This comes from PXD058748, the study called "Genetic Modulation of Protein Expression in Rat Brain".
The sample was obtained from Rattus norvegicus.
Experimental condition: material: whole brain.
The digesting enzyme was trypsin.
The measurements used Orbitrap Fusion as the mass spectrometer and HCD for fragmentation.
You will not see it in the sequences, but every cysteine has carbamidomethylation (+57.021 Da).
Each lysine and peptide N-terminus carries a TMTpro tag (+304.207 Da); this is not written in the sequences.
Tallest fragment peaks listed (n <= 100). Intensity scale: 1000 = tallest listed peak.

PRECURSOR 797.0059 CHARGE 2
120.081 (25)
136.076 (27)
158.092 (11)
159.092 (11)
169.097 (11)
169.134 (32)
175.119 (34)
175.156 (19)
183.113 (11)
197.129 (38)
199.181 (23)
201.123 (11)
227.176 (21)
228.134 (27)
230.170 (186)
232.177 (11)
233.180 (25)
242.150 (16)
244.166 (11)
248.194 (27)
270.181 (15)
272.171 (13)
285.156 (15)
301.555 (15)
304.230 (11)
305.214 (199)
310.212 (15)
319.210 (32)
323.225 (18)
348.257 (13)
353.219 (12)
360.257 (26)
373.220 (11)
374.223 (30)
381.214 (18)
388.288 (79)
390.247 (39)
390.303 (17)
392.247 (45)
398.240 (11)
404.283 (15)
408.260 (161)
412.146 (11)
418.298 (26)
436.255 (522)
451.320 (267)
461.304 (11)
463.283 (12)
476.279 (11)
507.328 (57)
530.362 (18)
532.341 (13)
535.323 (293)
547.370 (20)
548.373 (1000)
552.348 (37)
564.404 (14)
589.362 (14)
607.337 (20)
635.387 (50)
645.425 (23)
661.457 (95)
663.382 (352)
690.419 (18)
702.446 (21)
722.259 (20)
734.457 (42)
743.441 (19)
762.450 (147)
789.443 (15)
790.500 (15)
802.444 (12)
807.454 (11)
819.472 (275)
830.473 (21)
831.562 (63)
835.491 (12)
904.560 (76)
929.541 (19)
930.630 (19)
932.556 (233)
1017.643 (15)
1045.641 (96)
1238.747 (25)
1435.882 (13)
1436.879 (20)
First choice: MVQVGLLPK (confidence 0.99)
Theoretical neutral mass: 1591.9981 Da; Precursor mass error: -0.5 ppm; Bonds covered: 8 of 8; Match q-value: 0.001; Observed mass: 1591.997 Da; Order not shown by the fragments: none
Peaks accounted for: [(451.320, "y1"), (548.373, "y2"), (661.457, "y3"), (831.562, "y5"), (930.630, "y6"), (436.255, "b1"), (535.323, "b2"), (663.382, "b3"), (762.450, "b4"), (819.472, "b5"), (932.556, "b6"), (1045.641, "b7"), (530.362, "y2-H2O"), (802.444, "b5-NH3"), (408.260, "a1"), (507.328, "a2"), (635.387, "a3"), (734.457, "a4"), (904.560, "a6"), (1017.643, "a7"), (199.181, "internal LL-CO"), (227.176, "internal LL"), (228.134, "internal VQ"), (270.181, "internal VGL"), (285.156, "internal QVG"), (398.240, "internal QVGL"), (305.214, "cleaved tag")]